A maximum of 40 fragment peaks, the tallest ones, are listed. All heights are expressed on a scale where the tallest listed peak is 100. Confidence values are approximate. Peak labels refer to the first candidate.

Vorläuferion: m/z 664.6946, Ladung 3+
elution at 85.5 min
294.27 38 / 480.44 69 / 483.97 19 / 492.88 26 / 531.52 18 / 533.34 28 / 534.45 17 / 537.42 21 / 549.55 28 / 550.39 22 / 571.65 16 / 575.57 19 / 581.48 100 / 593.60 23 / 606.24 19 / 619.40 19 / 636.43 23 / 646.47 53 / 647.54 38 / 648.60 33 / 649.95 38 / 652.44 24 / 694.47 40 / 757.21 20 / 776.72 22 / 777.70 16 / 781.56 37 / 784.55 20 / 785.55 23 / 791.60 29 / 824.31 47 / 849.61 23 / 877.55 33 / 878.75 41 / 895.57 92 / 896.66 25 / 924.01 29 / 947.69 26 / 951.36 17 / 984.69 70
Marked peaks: y2 at 294.27 | y4 at 480.44 | b9-H2O(2+) at 483.97 | b9(2+) at 492.88 | y10-H2O(2+) at 531.52 | b10(2+) at 549.55 | y5 at 581.48 | b12(2+) at 649.95 | y6 at 694.47 | b14(2+) at 757.21 | b15-H2O(2+) at 776.72 | y7 at 781.56 | b7 at 784.55 | b15(2+) at 785.55 | y8 at 895.57 | y8 iso1 at 896.66 | b9 at 984.69
Best candidate: AVEK(+57.02)LSVEALNSLTGEFK [very low, 25%]; (+57.02)-AVEKLSVEALNSLTGEFK [very low, 20%]; AVE(+57.02)KLSVEALNSLTGEFK [very low, 15%]
The peaks do not settle the modification site.

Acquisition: Sample origin: Mus musculus. Sample conditions: strain: C57BL/6J; material: soleus muscle; treatment: spaceflight. The sample was digested using trypsin. Instrument of acquisition: LTQ Orbitrap Elite. Fragment tolerance: 0.5 m/z.